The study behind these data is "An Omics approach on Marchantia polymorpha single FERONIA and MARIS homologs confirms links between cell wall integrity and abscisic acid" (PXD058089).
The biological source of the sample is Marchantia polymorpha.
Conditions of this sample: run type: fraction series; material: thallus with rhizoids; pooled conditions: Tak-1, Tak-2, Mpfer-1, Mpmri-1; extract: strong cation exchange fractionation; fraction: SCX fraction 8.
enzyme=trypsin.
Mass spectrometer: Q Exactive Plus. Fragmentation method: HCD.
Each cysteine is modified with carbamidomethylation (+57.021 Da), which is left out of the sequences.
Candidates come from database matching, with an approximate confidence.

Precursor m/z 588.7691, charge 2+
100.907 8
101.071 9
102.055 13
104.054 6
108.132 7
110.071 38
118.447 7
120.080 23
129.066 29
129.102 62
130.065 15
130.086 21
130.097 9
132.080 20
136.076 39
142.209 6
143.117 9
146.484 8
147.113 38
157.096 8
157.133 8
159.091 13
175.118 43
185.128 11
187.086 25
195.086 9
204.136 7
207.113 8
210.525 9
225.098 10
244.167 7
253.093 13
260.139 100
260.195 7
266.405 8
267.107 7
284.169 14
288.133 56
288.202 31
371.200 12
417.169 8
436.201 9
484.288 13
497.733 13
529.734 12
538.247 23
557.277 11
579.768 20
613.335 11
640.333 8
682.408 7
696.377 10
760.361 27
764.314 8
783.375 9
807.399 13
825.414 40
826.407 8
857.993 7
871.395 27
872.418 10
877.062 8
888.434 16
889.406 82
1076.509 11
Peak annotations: y1+ +K = 147.113 | y2+ +H = 284.169 | y3+ +S = 371.200 | y4+ +L = 484.288 | y5+ +E = 613.335 | y6+ +M[Oxidation] = 760.361 | y7+ +E = 889.406 | y8++ +W = 538.247 | b2+ +TW = 288.133 | b3+ +E = 417.169 | y1-H2O+ = 129.102 | y1-NH3+ = 130.086 | y7-H2O+ = 871.395 | y7-H2O++ = 436.201 | y8-NH3++ = 529.734 | a2+ = 260.139 | parent-H2O++ = 579.768 | int. SH = 225.098 | imm(E) = 102.055 | imm(M) = 104.054 | imm(H) = 110.071 | imm(W) = 159.091
Best hit: TWEM[Oxidation]ELSHK
Confidence: high
Modified residues: oxidation on M4
Chemical formula: C51H77N13O17S
Cleavages seen: 8 of 8
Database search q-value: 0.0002
From protein: Pathogen-related protein (AXG93_2623s1010, A0A176VDQ5)
Species: Marchantia polymorpha
Observed mass: 1175.524 Da
Order taken from the database: none